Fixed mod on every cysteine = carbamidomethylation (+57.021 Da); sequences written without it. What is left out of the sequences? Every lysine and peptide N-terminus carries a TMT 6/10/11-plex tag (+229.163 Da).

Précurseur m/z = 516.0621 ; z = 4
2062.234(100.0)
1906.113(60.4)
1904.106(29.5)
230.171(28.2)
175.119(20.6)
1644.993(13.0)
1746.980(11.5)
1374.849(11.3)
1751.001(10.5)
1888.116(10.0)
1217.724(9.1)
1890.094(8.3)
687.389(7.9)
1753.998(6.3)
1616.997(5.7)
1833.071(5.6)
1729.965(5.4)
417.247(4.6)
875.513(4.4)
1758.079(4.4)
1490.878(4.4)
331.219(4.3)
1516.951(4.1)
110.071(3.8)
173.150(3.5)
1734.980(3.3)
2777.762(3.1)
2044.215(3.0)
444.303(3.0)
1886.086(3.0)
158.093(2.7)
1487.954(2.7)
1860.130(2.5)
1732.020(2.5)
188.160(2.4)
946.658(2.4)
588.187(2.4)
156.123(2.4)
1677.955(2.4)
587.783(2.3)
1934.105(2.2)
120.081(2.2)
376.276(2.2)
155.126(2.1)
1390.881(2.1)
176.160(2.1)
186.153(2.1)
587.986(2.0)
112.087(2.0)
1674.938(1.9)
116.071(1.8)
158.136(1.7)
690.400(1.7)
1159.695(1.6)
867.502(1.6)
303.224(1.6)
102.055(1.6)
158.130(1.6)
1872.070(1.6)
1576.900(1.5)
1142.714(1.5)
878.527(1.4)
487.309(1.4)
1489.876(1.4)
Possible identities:
1. TIQDKNKEIER	99%
Elemental formula: C81[13C]12H160N21[15N]3O27 | Intensity explained: 24% | Bond coverage: 7 of 10 | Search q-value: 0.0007 | From protein: Desmoplakin (DSP, P15924) | Species: Homo sapiens | Neutral mass: 2060.219 Da
What each peak is:
2062.234(100.0) ?
1906.113(60.4) ?
1904.106(29.5) ?
230.171(28.2) cleaved tag
175.119(20.6) y1
1644.993(13.0) b8
1746.980(11.5) ?
1374.849(11.3) y7
1751.001(10.5) ?
1888.116(10.0) ?
1217.724(9.1) ?
1890.094(8.3) ?
687.389(7.9) b4
1753.998(6.3) ?
1616.997(5.7) a8
1833.071(5.6) ?
1729.965(5.4) ?
417.247(4.6) y3
875.513(4.4) ?
1758.079(4.4) b9
1490.878(4.4) ?
331.219(4.3) b1
1516.951(4.1) ?
110.071(3.8) ?
173.150(3.5) ?
1734.980(3.3) ?
2777.762(3.1) ?
2044.215(3.0) ?
444.303(3.0) b2
1886.086(3.0) ?
158.093(2.7) y1-NH3
1487.954(2.7) ?
1860.130(2.5) ?
1732.020(2.5) ?
188.160(2.4) ?
946.658(2.4) ?
588.187(2.4) ?
156.123(2.4) ?
1677.955(2.4) ?
587.783(2.3) ?
1934.105(2.2) ?
120.081(2.2) ?
376.276(2.2) ?
155.126(2.1) ?
1390.881(2.1) ?
176.160(2.1) ?
186.153(2.1) ?
587.986(2.0) ?
112.087(2.0) R-NH3 immonium
1674.938(1.9) ?
116.071(1.8) ?
158.136(1.7) ?
690.400(1.7) ?
1159.695(1.6) ?
867.502(1.6) ?
303.224(1.6) a1
102.055(1.6) E immonium
158.130(1.6) ?
1872.070(1.6) ?
1576.900(1.5) ?
1142.714(1.5) ?
878.527(1.4) ?
487.309(1.4) ?
1489.876(1.4) y8

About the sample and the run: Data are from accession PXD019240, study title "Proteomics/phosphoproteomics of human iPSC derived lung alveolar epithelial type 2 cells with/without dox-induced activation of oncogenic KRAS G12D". The sample analysed here came from Homo sapiens. Sample conditions: strain: iPSC line with NKX2-1 GFP and SFTPC tdTomato reporters; material: iPSC-derived alveolar epithelial type 2 cells; genotype: doxycycline-inducible KRAS G12D in AAVS1; extract: whole proteome; tmt mix: doxycycline vs vehicle. enzyme=trypsin. What were the spectra measured on? Q Exactive HF-X. Fragments with a clear isotope pattern were recalculated as singly charged ions.